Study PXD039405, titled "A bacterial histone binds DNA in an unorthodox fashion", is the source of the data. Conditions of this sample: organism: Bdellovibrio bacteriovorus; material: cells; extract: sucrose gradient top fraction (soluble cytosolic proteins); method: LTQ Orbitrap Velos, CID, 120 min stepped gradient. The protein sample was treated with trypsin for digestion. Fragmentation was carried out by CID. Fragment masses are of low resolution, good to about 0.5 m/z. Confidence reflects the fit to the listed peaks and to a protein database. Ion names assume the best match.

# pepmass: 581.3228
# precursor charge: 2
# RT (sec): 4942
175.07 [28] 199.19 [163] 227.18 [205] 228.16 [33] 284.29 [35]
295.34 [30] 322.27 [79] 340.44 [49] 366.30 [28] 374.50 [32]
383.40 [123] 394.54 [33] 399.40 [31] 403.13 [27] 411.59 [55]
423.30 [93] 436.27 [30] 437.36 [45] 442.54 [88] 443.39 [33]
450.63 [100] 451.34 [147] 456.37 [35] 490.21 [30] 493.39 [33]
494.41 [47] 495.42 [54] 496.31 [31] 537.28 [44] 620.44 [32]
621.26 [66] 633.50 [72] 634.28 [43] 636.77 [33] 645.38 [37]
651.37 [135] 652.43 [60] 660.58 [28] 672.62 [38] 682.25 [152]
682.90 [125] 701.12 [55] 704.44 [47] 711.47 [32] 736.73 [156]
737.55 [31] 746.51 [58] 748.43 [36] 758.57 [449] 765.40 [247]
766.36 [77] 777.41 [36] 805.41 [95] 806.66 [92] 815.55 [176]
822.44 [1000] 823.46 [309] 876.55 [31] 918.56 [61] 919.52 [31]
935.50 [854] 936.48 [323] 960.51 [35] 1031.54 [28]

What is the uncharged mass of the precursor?
Applying (m/z − 1.00728) × 2 yields 1160.631 Da.

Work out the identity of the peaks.
y(7) at 822.44, y(8) at 935.50, y(8) isotope at 936.48, y(7) isotope at 823.46, y(6) at 765.40, b(2) at 227.18, a(2) at 199.19, y(5) at 651.37, y(6)++ at 383.40, y(7)-NH3 at 805.41, y(3) at 423.30, y(6) isotope at 766.36, y(8)-NH3 at 918.56, y(5) isotope at 652.43, b(3) at 340.44, b(5)-NH3 at 494.41, y(4) at 537.28, y(6)-NH3 at 748.43, b(5)-H2O at 493.39, a(7) at 711.47, y(8)-NH3 isotope at 919.52, y(9)-NH3 at 1031.54, y(1) at 175.07

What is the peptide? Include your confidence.
LIIGNNNTFR
Assignment confidence: firm, 99%

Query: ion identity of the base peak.
Ion: y(7). m/z: 822.44. Corresponds to the last 7 residues (GNNNTFR), charge 1+.

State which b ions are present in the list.
b2 and b3.